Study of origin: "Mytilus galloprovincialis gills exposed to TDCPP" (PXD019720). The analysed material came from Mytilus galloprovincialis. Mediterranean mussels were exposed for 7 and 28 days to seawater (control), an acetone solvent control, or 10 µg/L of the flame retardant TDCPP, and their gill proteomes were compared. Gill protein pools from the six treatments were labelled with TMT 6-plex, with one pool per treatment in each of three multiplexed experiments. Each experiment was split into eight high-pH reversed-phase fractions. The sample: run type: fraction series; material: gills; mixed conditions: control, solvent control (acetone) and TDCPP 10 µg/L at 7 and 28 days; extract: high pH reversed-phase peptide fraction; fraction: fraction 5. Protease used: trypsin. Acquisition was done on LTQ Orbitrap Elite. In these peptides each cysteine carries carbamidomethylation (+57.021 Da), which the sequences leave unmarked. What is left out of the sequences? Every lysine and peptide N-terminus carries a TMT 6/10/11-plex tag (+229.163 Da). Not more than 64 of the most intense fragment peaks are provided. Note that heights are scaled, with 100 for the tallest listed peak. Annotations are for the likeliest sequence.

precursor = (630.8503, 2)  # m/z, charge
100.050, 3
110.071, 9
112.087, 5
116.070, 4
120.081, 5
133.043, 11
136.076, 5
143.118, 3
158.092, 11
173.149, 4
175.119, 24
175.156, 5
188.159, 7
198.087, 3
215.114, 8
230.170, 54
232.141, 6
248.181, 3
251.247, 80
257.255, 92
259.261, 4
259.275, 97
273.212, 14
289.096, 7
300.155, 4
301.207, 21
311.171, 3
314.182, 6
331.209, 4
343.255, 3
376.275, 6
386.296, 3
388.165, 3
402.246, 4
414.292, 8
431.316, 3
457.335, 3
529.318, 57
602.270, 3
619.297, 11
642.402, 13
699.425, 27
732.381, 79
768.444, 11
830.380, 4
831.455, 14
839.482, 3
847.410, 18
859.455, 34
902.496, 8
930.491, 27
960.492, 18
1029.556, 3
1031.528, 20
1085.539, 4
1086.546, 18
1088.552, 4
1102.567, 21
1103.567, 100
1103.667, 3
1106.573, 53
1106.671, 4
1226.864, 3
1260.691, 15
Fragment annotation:
| m/z | ion |
|---|---|
| 175.119 | y1 |
| 232.141 | y2 |
| 331.209 | y3 |
| 402.246 | y4 |
| 619.297 | y6 |
| 732.381 | y7 |
| 847.410 | y8 |
| 960.492 | y9 |
| 301.207 | b1 |
| 414.292 | b2 |
| 529.318 | b3 |
| 642.402 | b4 |
| 699.425 | b5 |
| 859.455 | b6 |
| 930.491 | b7 |
| 1029.556 | b8 |
| 158.092 | y1-NH3 |
| 215.114 | y2-NH3 |
| 314.182 | y3-NH3 |
| 602.270 | y6-NH3 |
| 830.380 | y8-NH3 |
| 273.212 | a1 |
| 386.296 | a2 |
| 831.455 | a6 |
| 902.496 | a7 |
| 1260.691 | precursor |
| 289.096 | internal-GCA |
| 388.165 | internal-GCAV |
| 112.087 | imm(R-NH3) |
| 133.043 | imm(C(cam)) |
| 230.170 | intact tag |
Assignment: ALDIGCAVGR - very strong
Modifications: only the fixed ones; Formula: C50[13C]4H94N15[15N]O16S; Calculated monoisotopic mass: 1259.6859 Da; Precursor error: +0.1 ppm; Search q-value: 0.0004; Neutral mass: 1259.686 Da; Residues the ladder does not order: none